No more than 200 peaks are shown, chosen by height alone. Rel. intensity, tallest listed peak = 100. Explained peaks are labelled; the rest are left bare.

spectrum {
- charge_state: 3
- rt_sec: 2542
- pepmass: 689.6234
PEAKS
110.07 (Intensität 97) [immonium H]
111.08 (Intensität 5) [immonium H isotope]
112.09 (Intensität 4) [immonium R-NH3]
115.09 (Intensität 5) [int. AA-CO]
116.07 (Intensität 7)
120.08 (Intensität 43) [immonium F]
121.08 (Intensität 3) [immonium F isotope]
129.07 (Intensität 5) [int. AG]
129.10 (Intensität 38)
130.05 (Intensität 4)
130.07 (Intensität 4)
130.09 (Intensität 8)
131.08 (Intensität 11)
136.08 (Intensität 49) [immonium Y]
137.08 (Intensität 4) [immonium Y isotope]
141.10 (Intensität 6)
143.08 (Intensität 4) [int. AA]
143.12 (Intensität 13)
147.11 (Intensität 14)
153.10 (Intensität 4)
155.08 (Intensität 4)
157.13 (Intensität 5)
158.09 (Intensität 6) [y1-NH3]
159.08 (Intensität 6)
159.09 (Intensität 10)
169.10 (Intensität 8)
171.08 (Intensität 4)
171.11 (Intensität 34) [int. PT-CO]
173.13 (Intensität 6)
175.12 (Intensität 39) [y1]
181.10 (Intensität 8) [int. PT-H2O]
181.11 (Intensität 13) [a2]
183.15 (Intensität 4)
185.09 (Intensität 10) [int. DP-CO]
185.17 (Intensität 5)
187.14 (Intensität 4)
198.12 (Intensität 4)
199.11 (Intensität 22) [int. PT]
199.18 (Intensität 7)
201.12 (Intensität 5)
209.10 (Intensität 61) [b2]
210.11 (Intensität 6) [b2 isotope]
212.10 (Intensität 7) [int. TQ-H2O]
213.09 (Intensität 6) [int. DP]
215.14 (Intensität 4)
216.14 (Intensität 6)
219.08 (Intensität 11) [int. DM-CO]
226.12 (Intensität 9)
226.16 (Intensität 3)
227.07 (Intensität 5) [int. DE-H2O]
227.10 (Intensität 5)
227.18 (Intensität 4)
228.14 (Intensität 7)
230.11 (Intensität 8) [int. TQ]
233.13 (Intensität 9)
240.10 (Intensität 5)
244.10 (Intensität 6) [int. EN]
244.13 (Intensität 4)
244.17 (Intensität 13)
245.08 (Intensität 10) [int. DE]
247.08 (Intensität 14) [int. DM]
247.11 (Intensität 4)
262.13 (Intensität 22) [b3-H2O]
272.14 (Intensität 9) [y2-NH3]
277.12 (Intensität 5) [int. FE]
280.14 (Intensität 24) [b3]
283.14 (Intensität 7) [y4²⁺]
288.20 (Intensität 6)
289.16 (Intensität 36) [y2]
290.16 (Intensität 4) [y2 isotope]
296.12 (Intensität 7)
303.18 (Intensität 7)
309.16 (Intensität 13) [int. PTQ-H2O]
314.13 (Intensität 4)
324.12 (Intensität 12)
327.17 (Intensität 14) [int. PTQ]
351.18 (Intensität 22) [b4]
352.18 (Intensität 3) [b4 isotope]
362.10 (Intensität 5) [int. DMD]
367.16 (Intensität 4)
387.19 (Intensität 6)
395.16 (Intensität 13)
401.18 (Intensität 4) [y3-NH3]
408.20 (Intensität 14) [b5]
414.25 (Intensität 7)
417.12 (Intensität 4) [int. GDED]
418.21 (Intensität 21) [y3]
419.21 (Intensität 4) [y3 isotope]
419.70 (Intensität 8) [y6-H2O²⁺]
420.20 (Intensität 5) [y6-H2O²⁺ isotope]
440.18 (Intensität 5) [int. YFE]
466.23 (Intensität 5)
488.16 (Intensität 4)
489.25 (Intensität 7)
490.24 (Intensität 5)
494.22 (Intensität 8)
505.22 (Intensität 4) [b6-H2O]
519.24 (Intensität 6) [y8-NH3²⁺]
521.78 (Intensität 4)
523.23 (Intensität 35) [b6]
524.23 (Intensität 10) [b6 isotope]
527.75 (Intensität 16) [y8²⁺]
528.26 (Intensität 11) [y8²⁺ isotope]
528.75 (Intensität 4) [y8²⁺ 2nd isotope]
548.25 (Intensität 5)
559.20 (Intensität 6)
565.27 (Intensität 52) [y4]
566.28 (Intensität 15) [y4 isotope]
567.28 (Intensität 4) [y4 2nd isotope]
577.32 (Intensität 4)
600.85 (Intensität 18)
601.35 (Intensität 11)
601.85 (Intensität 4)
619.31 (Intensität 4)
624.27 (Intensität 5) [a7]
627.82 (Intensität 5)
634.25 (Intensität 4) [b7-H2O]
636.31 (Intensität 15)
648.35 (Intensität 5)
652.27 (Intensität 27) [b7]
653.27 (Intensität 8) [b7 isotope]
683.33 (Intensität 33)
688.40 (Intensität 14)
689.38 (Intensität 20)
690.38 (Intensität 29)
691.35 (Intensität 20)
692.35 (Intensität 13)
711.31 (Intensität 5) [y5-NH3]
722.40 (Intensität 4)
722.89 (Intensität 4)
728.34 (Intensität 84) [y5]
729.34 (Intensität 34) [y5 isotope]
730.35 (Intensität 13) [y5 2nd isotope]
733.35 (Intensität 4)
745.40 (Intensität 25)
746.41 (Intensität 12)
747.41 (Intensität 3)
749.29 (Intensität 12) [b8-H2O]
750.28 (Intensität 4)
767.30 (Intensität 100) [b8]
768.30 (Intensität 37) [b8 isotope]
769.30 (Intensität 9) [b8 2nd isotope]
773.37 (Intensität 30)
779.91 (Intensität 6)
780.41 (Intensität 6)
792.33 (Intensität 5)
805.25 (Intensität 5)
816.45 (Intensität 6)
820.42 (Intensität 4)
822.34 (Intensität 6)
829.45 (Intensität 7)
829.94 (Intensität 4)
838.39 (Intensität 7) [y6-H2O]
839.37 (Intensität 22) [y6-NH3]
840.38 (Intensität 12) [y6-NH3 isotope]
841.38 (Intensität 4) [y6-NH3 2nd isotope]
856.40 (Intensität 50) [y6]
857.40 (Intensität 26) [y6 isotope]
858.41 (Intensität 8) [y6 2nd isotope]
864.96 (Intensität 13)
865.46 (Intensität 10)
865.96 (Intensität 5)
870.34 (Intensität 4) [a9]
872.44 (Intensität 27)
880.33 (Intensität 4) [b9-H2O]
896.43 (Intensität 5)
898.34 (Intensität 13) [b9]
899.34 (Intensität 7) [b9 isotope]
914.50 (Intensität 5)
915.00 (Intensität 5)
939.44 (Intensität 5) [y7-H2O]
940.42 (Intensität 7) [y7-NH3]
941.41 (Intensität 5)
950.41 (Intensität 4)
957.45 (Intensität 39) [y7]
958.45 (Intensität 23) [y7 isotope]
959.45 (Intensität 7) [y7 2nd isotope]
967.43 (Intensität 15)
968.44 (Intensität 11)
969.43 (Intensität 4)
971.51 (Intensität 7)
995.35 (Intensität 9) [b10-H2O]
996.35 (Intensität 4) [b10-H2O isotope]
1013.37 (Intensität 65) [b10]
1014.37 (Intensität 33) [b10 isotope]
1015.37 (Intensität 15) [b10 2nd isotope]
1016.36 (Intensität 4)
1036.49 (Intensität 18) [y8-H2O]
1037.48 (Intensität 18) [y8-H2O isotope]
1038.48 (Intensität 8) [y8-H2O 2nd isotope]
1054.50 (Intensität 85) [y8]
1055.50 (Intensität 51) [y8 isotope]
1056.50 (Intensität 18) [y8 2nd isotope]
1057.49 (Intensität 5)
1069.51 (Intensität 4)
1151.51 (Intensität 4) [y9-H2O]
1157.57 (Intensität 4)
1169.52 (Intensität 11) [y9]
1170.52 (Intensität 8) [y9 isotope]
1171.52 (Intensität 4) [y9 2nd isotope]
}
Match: HAAAGDEDMDPTQYFENR
Match confidence: 99%
Molecular formula: C86H123N25O33S | Calculated monoisotopic mass: 2065.8436 Da | Observed mass: 2065.848 Da

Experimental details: For digestion, trypsin was used. Fragmentation type: HCD.